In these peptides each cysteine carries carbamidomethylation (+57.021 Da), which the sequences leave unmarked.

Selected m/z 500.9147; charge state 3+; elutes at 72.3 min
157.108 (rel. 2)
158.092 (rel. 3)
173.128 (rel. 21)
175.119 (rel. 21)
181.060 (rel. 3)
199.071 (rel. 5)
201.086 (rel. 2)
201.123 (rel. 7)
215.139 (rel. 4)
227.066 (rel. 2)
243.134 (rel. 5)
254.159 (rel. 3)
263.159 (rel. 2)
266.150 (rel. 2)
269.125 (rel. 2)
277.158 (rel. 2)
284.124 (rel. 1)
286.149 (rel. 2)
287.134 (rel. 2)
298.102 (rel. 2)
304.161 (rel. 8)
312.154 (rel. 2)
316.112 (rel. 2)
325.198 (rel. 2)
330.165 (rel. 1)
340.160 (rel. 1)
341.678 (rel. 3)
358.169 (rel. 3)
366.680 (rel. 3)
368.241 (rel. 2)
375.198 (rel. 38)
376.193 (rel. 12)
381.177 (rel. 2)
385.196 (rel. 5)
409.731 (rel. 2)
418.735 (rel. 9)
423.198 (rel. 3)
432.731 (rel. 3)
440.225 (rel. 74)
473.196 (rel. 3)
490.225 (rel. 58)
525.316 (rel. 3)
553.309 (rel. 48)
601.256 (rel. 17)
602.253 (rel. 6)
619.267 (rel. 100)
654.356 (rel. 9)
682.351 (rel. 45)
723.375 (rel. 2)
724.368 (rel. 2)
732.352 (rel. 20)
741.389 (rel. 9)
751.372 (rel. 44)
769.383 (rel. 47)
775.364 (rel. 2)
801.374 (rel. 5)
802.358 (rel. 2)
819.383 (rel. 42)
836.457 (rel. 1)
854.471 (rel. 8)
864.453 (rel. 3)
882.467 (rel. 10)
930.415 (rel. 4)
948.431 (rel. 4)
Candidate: RPADIESLEDAER (99%)
Molecular formula: C61H101N19O25 | Theoretical neutral mass: 1499.7216 Da | Explained intensity: 94% | Backbone bonds with an ion: 11 of 12 | Protein: DUF2267 domain-containing protein (aq_888, O67038) | Measured neutral mass: 1499.722 Da
Marked peaks:
619.267 → y5+
440.225 → b4+
490.225 → y4+
553.309 → b5+
769.383 → b7+
682.351 → b6+
751.372 → b7-H2O+
819.383 → y7+
375.198 → y3+
175.119 → y1+
173.128 → internal SL-CO
732.352 → y6+
601.256 → y5-H2O+
376.193 → b7-H2O++
882.467 → b8+
741.389 → a7+
654.356 → a6+
854.471 → a8+
304.161 → y2+
201.123 → internal SL
385.196 → b7++
243.134 → internal IE
801.374 → y7-H2O+
930.415 → y8-H2O+
215.139 → internal IE-CO
948.431 → y8+
525.316 → a5+
158.092 → y1-NH3+
864.453 → b8-H2O+
358.169 → y3-NH3+
341.678 → b6++
473.196 → y4-NH3+
254.159 → b2+
366.680 → y6++
423.198 → b4-NH3+
432.731 → b8-H2O++
325.198 → b3+
287.134 → y2-NH3+
157.108 → y1-H2O+
802.358 → y7-NH3+
201.086 → internal AE
298.102 → internal EDA-H2O
312.154 → internal IES-H2O
277.158 → b5++
316.112 → internal EDA
286.149 → y2-H2O+
330.165 → internal IES
284.124 → internal PAD

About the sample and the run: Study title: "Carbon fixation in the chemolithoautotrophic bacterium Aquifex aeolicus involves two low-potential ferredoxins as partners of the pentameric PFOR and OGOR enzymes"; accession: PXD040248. Species: Aquifex aeolicus. Experimental condition: strain: VF5; material: cells; medium: SME mineral medium with thiosulfate under H2/CO2; time: late exponential phase; extract: total protein extract (5% SDS), S-Trap digestion. Digested with trypsin. Mass spectrometer Q Exactive, fragmentation HCD.